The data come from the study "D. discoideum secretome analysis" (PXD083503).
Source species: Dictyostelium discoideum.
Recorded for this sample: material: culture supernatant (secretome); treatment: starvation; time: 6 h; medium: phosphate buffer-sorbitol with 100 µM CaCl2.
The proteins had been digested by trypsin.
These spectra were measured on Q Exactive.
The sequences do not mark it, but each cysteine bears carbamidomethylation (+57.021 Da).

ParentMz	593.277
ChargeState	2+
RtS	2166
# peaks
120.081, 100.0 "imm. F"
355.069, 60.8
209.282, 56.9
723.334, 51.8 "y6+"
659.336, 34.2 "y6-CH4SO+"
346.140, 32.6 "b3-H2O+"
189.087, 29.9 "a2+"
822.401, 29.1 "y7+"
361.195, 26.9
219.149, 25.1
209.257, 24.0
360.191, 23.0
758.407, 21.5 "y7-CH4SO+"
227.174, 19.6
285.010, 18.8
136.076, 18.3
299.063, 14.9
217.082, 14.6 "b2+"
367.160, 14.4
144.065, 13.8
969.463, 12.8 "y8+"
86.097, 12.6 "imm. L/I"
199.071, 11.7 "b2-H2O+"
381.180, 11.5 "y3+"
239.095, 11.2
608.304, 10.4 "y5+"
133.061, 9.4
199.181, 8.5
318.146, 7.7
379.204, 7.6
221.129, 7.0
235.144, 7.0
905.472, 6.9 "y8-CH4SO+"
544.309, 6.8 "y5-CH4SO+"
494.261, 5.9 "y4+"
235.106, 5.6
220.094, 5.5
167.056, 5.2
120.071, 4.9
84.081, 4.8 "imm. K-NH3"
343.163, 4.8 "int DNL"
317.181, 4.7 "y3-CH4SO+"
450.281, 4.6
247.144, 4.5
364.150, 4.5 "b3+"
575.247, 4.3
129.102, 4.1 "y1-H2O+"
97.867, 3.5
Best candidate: DTFVDNLM(+15.99)SK (very high)
PTMs: oxidation on M8
Bond coverage: 6 of 9
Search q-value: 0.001
Protein: Lysosomal beta glucosidase (gluA, Q23892)
Protein's organism: Dictyostelium discoideum
Precursor neutral mass: 1184.539 Da
Order not fixed by the main ion series: D1-T2, M8-K10